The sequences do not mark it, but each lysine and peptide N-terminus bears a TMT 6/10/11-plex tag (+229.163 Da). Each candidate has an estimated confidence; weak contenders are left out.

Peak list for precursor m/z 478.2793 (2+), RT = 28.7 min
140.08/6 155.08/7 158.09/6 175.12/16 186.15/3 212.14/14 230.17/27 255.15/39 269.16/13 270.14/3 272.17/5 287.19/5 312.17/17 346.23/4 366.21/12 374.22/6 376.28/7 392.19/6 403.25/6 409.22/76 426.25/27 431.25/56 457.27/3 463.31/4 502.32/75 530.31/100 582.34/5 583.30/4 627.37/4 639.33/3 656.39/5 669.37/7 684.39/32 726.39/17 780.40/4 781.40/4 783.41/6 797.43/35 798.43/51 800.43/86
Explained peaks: 530.31 (b4); 409.22 (y4-NH3); 502.32 (a4); 431.25 (b3); 255.15 (y2-NH3); 684.39 (b6); 426.25 (y4); 230.17 (whole tag); 312.17 (y3-NH3); 175.12 (y1); 669.37 (y7); 155.08 (internal PG); 158.09 (y1-NH3); 374.22 (b2); 403.25 (a3); 582.34 (y6); 287.19 (b1); 656.39 (a6); 272.17 (y2); 346.23 (a2); 627.37 (b5)
Peptide call: GSGVPGPR
Certainty: near certain
Molecular formula: C38[13C]4H71N12[15N]O12; Calculated monoisotopic mass: 954.5450 Da; Explained intensity: 65%; Bond coverage: 7 of 7; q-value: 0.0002; Organism: Drosophila melanogaster; Precursor neutral mass: 954.544 Da

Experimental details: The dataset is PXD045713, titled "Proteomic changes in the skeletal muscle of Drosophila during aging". Sample from Drosophila melanogaster. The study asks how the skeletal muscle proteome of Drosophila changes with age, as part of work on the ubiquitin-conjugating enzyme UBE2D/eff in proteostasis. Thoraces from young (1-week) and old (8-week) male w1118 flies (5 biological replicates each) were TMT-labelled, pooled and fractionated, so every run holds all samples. Sample conditions: run type: fraction series; strain: w1118; material: thorax (skeletal muscle), male; mixed conditions: age 1 week and 8 weeks; fraction: 9. Enzyme: trypsin. Fragmentation by HCD; spectra measured on Orbitrap Fusion.